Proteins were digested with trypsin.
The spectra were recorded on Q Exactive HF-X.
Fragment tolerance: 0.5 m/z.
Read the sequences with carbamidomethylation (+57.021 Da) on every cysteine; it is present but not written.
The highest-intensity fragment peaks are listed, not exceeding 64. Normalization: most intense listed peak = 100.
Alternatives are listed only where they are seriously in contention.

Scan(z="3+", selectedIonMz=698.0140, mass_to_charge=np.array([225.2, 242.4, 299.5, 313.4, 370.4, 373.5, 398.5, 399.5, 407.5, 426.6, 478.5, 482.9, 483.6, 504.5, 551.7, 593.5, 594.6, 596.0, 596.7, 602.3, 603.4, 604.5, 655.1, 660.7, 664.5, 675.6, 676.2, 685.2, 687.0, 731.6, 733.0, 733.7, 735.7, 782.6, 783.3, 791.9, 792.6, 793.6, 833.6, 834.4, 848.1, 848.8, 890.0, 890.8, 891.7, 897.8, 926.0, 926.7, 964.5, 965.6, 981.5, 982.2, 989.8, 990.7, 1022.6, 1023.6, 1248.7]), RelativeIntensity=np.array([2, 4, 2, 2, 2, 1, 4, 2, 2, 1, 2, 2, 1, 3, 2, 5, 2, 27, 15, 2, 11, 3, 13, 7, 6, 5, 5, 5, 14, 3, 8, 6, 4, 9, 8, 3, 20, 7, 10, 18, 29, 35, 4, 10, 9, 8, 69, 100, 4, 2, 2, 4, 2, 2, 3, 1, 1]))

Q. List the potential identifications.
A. IQGVMVDFTHPSGVYANTR (very strong)

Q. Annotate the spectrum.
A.
ion	m/z
y12 2+	675.6
b13 2+	685.2
y13 2+	733.0
y14 2+	782.6
y15 2+	848.1
y16 2+	897.8
y17 2+	926.0
y9	964.5
y9 iso1	965.6